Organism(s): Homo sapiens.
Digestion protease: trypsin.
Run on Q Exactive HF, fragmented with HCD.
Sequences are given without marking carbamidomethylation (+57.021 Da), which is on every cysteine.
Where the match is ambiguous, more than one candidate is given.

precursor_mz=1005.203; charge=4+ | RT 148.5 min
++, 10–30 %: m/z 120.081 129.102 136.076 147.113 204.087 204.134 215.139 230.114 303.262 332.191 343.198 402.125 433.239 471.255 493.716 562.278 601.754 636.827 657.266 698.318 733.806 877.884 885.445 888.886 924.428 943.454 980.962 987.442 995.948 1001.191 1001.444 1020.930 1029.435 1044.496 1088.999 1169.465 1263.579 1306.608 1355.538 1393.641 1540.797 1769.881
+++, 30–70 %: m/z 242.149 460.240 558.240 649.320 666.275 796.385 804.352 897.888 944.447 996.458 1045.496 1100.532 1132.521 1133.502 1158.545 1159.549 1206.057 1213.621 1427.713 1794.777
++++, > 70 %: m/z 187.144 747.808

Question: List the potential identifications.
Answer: RTDSTHSSNESEYIFSSEIAEMEDIPSRTEEPSEK - near certain, 99%

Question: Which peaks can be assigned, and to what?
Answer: immonium F (120.081) | y1-H2O (129.102) | immonium Y (136.076) | y1 (147.113) | y4 (460.240) | b9++ (493.716) | b10++ (558.240) | b11++ (601.754) | y11++ (636.827) | b12-H2O++ (657.266) | b12++ (666.275) | b6 (698.318) | b13++ (747.808) | b14++ (804.352) | b15++ (877.884) | y15++ (888.886) | y16++ (924.428) | y17++ (980.962) | b18-NH3++ (1020.930) | b18++ (1029.435) | y9-H2O (1044.496) | y18++ (1045.496) | y19++ (1088.999) | y20++ (1132.521) | y10 (1159.549) | y21++ (1206.057)

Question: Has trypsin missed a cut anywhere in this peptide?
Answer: Count: 2. Location: after R1 and R28.

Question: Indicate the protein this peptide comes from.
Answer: Unconventional myosin-Va (MYO5A, Q9Y4I1), residues 1112 to 1146.

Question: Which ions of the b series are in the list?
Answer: b6, b9, b10, b11, b12, b13, b14, b15 and b18.

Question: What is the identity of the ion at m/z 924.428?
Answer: That peak, m/z 924.428, is y16++: the last 16 residues (AEMEDIPSRTEEPSEK), charge 2+.